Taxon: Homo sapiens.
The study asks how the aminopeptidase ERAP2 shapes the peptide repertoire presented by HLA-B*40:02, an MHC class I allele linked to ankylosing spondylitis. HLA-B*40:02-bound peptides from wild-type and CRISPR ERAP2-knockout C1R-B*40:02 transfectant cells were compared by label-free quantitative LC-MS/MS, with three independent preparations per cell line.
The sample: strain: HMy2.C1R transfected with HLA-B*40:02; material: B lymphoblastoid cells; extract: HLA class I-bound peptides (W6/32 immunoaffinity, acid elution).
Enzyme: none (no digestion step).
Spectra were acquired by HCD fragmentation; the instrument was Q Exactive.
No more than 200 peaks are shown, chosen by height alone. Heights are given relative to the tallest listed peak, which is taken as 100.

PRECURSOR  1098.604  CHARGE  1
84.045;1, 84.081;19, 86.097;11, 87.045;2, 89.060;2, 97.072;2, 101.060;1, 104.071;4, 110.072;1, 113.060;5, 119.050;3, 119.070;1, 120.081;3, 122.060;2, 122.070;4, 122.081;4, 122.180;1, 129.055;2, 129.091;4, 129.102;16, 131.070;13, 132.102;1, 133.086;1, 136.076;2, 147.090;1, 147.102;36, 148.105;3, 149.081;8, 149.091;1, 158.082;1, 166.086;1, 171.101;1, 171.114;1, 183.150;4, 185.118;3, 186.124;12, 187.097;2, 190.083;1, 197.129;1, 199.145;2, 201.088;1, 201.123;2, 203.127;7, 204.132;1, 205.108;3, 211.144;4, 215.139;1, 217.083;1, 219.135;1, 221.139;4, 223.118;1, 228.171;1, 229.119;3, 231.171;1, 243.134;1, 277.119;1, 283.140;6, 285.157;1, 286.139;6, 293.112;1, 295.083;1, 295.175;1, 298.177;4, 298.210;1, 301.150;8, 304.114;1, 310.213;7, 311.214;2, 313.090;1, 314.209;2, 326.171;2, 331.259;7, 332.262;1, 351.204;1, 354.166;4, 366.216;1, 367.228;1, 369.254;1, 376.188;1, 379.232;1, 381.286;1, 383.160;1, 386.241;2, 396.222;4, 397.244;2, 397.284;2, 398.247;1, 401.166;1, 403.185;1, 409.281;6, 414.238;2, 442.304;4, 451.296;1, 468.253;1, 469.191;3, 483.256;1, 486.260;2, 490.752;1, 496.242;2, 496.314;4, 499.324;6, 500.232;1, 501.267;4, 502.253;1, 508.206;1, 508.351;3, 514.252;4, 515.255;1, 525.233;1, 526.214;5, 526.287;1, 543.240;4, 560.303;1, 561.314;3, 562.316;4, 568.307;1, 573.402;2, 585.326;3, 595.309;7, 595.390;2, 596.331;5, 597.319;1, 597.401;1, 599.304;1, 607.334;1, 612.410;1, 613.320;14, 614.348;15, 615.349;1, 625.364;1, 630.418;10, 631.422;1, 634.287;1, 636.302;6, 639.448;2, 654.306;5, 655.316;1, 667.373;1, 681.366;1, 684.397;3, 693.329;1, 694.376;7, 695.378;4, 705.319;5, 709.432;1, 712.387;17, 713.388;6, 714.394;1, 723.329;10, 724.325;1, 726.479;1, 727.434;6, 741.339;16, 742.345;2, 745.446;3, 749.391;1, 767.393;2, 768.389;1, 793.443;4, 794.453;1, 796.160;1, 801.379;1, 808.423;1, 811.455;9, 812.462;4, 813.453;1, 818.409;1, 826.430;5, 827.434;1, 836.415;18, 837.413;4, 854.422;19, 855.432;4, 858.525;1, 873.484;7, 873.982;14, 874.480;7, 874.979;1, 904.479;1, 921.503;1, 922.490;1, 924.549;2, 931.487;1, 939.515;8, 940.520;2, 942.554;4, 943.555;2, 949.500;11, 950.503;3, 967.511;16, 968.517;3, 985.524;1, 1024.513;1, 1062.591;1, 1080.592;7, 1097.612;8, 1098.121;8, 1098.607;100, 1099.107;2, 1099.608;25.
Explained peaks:
84.045	a1
84.081	imm. K-NH3
86.097	imm. L/I
132.102	y1
286.139	int. IDG
301.150	int. DGK
314.209	int. SLL
326.171	a3
354.166	b3
386.241	int. GKSL
414.238	int. IDGK
442.304	int. KSLL
469.191	b4
508.206	b5-H2O
526.214	b5
573.402	y5
612.410	y6-H2O
630.418	y6
631.422	y6 isotope
636.302	b6-H2O
654.306	b6
723.329	b7-H2O
727.434	y7-H2O
741.339	b7
742.345	b7 isotope
745.446	y7
826.430	a8
827.434	a8 isotope
836.415	b8-H2O
837.413	b8-H2O isotope
854.422	b8
855.432	b8 isotope
858.525	y8
939.515	a9
940.520	a9 isotope
949.500	b9-H2O
950.503	b9-H2O isotope
967.511	b9
968.517	b9 isotope
1080.592	prec-H2O
1098.607	prec
1099.608	prec isotope
Candidate: (pyro)-QEIDGKSLLL, 99%
Elemental formula: C49H83N11O17
Intensity explained: 44%
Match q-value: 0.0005